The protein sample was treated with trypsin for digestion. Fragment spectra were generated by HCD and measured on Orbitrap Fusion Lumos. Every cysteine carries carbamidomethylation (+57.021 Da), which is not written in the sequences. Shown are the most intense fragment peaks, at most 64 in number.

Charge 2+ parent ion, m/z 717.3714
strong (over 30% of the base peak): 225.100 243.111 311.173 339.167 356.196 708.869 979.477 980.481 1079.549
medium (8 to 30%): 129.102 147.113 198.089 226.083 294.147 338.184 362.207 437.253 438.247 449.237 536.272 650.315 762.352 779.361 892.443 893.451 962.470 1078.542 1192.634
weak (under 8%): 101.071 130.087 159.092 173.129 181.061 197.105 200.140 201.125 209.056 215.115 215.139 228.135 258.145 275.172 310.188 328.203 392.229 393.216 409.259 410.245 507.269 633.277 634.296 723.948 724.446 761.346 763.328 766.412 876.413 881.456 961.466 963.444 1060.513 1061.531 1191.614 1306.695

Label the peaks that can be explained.
  147.113 y1
  275.172 y2
  362.207 y3
  449.237 y4
  536.272 y5
  650.315 y6
  779.361 y7
  892.443 y8
  979.477 y9
  1078.542 y10
  1191.614 y11
  243.111 b2
  356.196 b3
  129.102 y1-H2O
  130.087 y1-NH3
  258.145 y2-NH3
  633.277 y6-NH3
  761.346 y7-H2O
  961.466 y9-H2O
  1061.531 y10-NH3
  225.100 b2-H2O
  226.083 b2-NH3
  338.184 b3-H2O
  339.167 b3-NH3
  437.253 b4-H2O
  766.412 b7-H2O
  881.456 b8-NH3
  101.071 a1
  215.115 a2
  328.203 a3
  708.869 p-NH3^2
  173.129 int(SL-CO)
  200.140 int(NI-CO)
  201.125 int(SL)
  228.135 int(NI)

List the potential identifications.
QNIVSLENSSSQK (prob. 0.99)

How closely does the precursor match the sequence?
Theoretical m/z = 717.3652, thus error = +8.7 ppm.